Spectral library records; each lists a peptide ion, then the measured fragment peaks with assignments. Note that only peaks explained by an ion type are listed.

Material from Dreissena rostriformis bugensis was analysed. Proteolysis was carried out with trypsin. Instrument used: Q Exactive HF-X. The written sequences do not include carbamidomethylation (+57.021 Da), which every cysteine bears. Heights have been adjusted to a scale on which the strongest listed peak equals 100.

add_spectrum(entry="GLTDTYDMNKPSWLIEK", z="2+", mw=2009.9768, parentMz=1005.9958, mz=[129.103, 130.086, 136.076, 143.118, 147.113, 171.113, 258.145, 272.158, 276.156, 318.130, 356.218, 389.241, 470.224, 484.255, 488.232, 502.325, 597.341, 861.417, 872.488, 1000.579, 1114.632, 1245.675, 1360.692, 1523.740], rel=[47, 19, 51, 33, 60, 51, 56, 23, 51, 20, 17, 49, 17, 25, 26, 29, 21, 28, 100, 20, 22, 22, 35, 21], assignment=["y1-H2O", "y1-NH3", "Imm-Y", "a2", "y1", "b2", "y2-H2O", "b3", "y2", "internal TDT", "internal LIE", "y3", "b5-H2O", "internal PSWL", "b5", "y4", "internal PSWLI", "y14-H2O++", "y7", "y8", "y9", "y10", "y11", "y12"])
Probability: 99%